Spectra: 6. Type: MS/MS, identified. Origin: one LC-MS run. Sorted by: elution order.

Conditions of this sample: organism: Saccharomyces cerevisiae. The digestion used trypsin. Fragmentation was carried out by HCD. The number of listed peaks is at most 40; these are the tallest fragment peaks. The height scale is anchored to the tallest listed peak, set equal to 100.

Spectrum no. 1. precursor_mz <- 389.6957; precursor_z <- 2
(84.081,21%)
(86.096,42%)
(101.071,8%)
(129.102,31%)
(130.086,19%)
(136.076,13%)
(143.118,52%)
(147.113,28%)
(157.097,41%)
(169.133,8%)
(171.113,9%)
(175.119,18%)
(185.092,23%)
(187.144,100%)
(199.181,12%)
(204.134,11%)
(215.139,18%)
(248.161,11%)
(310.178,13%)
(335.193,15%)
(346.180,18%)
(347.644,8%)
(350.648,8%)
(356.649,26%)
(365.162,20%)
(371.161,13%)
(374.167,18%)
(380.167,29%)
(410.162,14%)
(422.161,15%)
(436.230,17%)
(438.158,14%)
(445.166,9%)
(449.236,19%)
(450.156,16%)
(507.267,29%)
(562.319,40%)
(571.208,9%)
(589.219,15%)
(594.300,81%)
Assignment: SPSAFNR - very strong, 99%
Modified residues: none
Residues the ladder does not order: F5-N6
Fragment matches:
ion	m/z
a2	157.097
y1	175.119
b2	185.092
y6++	346.180
y3	436.230
y4	507.267
y5	594.300

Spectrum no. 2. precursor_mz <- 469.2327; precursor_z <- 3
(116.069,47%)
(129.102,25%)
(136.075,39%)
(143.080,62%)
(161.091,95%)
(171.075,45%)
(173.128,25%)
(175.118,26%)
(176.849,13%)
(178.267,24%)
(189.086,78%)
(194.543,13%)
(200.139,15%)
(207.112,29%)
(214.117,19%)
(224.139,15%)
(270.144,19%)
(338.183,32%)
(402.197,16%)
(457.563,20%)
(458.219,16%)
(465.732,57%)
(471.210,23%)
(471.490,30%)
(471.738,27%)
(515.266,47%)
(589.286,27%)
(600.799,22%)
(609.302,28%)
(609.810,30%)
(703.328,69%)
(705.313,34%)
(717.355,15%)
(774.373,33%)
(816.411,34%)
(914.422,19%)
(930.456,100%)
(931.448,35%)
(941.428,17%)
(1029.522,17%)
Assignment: STSTVNLNNHYR - very strong, 99%
Modified residues: none
Residues the ladder does not order: S1-T2, S3-T4
Fragment matches:
ion	m/z
Imm-Y	136.075
a2	161.091
b2-H2O	171.075
y1	175.118
b2	189.086
internal VN	214.117
y2	338.183
internal STVN	402.197
b5-H2O	458.219
y7++	465.732
y8++	515.266
y4	589.286
y10-NH3++	600.799
y10++	609.302
y5	703.328
y6	816.411
b9-NH3	914.422
y7	930.456
b9	931.448
y8	1029.522

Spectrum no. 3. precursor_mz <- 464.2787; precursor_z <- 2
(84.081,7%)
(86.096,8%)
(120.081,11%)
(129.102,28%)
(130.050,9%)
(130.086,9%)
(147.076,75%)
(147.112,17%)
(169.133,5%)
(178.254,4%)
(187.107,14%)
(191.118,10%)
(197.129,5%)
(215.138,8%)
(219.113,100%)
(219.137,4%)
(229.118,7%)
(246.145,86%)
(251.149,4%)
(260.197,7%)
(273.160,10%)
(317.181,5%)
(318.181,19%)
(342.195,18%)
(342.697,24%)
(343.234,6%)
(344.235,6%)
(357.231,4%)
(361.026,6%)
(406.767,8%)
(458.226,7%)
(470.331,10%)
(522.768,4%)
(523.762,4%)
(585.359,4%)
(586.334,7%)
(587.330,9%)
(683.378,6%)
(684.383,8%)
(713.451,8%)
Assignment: DVKDPILK - very strong, 99%
Modified residues: none
Residues the ladder does not order: P5-I6
Fragment matches:
ion	m/z
Imm-K-NH3	84.081
Imm-L/I	86.096
y1-H2O	129.102
y1-NH3	130.086
y1	147.112
a2	187.107
y2	260.197
y6++	357.231
y7++	406.767
b4	458.226
y4	470.331
y5	585.359
y6	713.451

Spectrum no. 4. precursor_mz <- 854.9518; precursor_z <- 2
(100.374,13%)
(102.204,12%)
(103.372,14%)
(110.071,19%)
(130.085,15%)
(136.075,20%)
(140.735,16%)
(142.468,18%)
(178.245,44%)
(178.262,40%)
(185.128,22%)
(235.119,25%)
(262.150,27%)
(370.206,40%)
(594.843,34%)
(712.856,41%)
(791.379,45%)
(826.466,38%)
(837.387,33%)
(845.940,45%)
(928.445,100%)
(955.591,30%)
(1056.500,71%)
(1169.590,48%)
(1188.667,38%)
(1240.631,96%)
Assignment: ALANVALQHEASLESR - very strong, 99%
Modified residues: none
Residues the ladder does not order: A1-L2, A3-N4, E10-E14, S15-R16
Fragment matches:
ion	m/z
Imm-H	110.071
b2	185.128
y2	262.150
b4	370.206
y7	791.379
prec-H2O++	845.940
y8	928.445
y9	1056.500
y10	1169.590
y11	1240.631

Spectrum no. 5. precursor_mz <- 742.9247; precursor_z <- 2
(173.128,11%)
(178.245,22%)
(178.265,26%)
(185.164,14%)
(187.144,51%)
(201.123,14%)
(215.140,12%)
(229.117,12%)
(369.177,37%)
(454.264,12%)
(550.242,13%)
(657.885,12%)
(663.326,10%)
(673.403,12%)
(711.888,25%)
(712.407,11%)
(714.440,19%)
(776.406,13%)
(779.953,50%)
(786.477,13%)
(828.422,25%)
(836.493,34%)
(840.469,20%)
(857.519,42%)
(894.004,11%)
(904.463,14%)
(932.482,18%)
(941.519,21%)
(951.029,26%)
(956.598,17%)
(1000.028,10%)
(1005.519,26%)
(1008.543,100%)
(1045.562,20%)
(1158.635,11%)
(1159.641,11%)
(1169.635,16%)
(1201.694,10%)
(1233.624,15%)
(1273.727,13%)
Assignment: VLNSDVAINALLSR - strong, 90%
Modified residues: none
Residues the ladder does not order: V1-N3, S4-D5, N9-R14
Fragment matches:
ion	m/z
a2	185.164
y6	673.403
y7	786.477
y8	857.519
y9	956.598
y11	1158.635
y11 13C	1159.641

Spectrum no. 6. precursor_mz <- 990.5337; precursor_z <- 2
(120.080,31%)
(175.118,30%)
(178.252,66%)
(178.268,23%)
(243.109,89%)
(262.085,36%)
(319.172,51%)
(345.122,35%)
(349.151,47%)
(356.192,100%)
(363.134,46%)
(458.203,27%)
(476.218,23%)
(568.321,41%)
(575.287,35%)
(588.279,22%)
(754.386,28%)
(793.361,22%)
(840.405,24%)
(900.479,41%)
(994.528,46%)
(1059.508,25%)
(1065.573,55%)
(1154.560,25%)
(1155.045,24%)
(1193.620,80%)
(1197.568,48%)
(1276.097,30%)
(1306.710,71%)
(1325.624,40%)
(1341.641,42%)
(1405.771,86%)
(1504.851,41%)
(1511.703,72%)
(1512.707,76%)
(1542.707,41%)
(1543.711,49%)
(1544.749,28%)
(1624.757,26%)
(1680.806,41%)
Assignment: M[+15.9949]NTLVVIQASQGLATYVR - very strong, 99%
Modified residues: oxidation on M1
Residues the ladder does not order: M1-N2, S10-V17
Fragment matches:
ion	m/z
y1	175.118
b2	262.085
b3-H2O	345.122
b3	363.134
b4-H2O	458.203
b4	476.218
b5	575.287
y9	994.528
y10	1065.573
y11	1193.620
y12	1306.710
y13	1405.771
y14	1504.851